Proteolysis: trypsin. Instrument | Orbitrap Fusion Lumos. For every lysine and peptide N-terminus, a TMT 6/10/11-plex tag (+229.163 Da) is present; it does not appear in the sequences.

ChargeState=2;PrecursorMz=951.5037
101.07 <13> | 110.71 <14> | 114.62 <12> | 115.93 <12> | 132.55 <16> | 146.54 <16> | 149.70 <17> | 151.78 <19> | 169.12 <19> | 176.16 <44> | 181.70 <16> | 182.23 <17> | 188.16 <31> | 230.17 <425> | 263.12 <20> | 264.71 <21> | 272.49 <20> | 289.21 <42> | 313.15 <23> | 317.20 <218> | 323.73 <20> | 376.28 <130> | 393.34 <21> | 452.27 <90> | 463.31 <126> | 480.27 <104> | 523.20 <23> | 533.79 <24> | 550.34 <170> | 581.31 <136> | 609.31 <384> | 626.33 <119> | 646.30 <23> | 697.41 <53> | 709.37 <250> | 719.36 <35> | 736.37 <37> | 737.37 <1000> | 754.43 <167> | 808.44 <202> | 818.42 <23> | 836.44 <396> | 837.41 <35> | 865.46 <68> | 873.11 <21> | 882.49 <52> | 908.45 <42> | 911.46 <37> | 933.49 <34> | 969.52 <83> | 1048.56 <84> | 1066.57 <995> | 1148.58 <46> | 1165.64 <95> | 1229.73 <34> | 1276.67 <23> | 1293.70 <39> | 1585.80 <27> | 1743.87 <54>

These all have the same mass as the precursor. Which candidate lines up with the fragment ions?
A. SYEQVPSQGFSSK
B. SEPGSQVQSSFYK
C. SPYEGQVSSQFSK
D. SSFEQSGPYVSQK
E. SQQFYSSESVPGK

A, peptide SYEQVPSQGFSSK. Totals of matched b and y ions: 19 for A, 3 for B, 4 for C, 3 for D and 3 for E.

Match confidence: 99%
Annotated peaks:
ion	m/z
Imm-Q	101.07
intact tag	230.17
a1	289.21
int PSQ	313.15
b1	317.20
y1	376.28
a2	452.27
y2	463.31
b2	480.27
y8++	533.79
y3	550.34
a3	581.31
b3	609.31
y4	697.41
a4	709.37
b4-H2O	719.36
b4	737.37
y5	754.43
a5	808.44
b5-H2O	818.42
b5	836.44
y6-NH3	865.46
y6	882.49
b6	933.49
y7	969.52
y8-H2O	1048.56
y8	1066.57
b8	1148.58
y9	1165.64
y10-NH3	1276.67
y10	1293.70
y12	1585.80